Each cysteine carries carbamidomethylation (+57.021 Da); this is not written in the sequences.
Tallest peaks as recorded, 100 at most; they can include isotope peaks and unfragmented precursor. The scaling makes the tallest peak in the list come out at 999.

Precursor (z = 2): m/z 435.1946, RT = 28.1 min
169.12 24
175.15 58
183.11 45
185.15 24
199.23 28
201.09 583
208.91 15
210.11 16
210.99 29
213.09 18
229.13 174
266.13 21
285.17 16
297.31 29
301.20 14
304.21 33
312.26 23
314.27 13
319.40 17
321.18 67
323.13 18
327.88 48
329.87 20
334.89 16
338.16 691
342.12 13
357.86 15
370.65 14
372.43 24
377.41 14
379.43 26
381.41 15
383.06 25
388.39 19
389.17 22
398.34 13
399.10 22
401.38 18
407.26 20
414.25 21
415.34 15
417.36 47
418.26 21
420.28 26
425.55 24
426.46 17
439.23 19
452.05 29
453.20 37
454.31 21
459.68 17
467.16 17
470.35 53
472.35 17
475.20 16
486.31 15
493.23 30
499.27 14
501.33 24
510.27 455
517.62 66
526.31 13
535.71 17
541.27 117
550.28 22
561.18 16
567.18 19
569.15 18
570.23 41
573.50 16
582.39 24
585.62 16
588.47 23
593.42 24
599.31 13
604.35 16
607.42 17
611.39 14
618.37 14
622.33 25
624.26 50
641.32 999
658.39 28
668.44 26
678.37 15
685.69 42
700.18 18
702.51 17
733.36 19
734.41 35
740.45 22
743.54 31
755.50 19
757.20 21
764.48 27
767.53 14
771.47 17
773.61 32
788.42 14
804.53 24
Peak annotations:
mz,ion
175.15,y1
338.16,y2
453.20,y3
510.27,y4
641.32,y5
229.13,b2
493.23,y4-NH3
624.26,y5-NH3
399.10,b4-H2O
201.09,a2
389.17,a4
Proposed sequence: DLMGDYR
Reliability: 0.99
Modifications: none | Calculated monoisotopic mass: 868.3749 Da | Precursor error: -0.3 ppm | Backbone bonds with an ion: 5 of 6 | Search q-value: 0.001 | Measured neutral mass: 868.375 Da

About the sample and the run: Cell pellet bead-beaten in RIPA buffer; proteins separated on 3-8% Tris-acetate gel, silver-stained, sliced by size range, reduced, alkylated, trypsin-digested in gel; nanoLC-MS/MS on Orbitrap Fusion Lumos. Conditions of this sample: run type: fraction series; organism: Candidatus Nanohaloarchaeum antarcticus with Halorubrum lacusprofundi (enrichment co-culture); material: cells (whole cell protein extract); extract: SDS-PAGE gel slice, in-gel trypsin digest; fraction: gel slice 175-315 kDa. Digestion protease: trypsin. MS used: Orbitrap Fusion Lumos. Fragment tolerance: 0.5 m/z.